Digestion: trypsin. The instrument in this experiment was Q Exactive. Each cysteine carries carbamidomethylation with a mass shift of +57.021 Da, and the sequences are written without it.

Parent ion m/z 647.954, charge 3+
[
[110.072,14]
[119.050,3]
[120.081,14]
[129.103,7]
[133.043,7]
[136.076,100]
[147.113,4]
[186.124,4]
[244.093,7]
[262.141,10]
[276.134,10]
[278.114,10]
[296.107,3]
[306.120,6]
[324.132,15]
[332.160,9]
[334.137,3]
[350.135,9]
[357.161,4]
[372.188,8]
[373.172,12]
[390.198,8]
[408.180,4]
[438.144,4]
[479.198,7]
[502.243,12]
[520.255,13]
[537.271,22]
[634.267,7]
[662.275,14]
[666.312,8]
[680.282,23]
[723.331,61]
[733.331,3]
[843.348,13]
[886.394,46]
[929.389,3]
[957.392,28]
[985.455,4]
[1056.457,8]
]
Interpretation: EGHPVCYNVYGEFQDK
Match confidence: confident, 99%
Mods: only the fixed ones | Theoretical neutral mass: 1940.8363 Da | Share of listed intensity explained: 95% | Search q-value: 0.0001 | Residues whose order the peaks leave open: E1-H3, P4-V5
Marked peaks:
[
[110.072,14] = Imm-H
[119.050,3] = unknown
[120.081,14] = Imm-F
[129.103,7] = y(1)-H2O
[133.043,7] = Imm-C(cam)
[136.076,100] = Imm-Y
[147.113,4] = y(1)
[186.124,4] = unknown
[244.093,7] = QD internal
[262.141,10] = y(2)
[276.134,10] = FQ internal
[278.114,10] = YN internal
[296.107,3] = unknown
[306.120,6] = b(3)-H2O
[324.132,15] = b(3)
[332.160,9] = unknown
[334.137,3] = unknown
[350.135,9] = YGE internal
[357.161,4] = PVC internal
[372.188,8] = y(3)-H2O
[373.172,12] = y(3)-NH3
[390.198,8] = y(3)
[408.180,4] = unknown
[438.144,4] = CYN internal
[479.198,7] = b(8)++
[502.243,12] = b(5)-H2O
[520.255,13] = b(5)
[537.271,22] = y(4)
[634.267,7] = PVCYN internal
[662.275,14] = b(6)-H2O
[666.312,8] = y(5)
[680.282,23] = b(6)
[723.331,61] = y(6)
[733.331,3] = PVCYNV internal
[843.348,13] = b(7)
[886.394,46] = y(7)
[929.389,3] = a(8)
[957.392,28] = b(8)
[985.455,4] = y(8)
[1056.457,8] = b(9)
]